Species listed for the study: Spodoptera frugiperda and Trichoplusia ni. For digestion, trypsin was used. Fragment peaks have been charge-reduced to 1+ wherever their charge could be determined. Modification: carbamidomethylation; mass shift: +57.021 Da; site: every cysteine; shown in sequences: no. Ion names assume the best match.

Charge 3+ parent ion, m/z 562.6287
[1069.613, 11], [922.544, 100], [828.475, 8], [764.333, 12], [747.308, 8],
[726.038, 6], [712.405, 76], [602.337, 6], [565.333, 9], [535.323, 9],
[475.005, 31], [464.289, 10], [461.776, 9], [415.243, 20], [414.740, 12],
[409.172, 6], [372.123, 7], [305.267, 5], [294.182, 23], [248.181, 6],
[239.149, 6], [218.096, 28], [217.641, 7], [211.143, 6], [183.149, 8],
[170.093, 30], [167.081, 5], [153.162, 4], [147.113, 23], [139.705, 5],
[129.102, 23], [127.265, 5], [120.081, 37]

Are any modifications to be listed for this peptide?
No, none.

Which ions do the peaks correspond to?
147.11 [y1], 294.18 [y2], 464.29 [y4], 565.33 [y5], 712.41 [y6], 922.54 [y8], 461.78 [y8^2], 1069.61 [y9], 129.10 [y1-18], 218.10 [a2], 183.15 [internal PL-28], 211.14 [internal PL], 120.08 [Imm-F]

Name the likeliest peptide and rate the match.
NMENKFPLFTAVFK
Posterior probability: 0.99

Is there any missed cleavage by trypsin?
Number missed: 1, directly after K5.

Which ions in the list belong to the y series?
y1, y2, y4, y5, y6, y8 and y9.

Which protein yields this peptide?
Glycerol-3-phosphate dehydrogenase [NAD(+)] (LOC113500918, A0A7E5WB60, Trichoplusia ni), residues 318 to 331.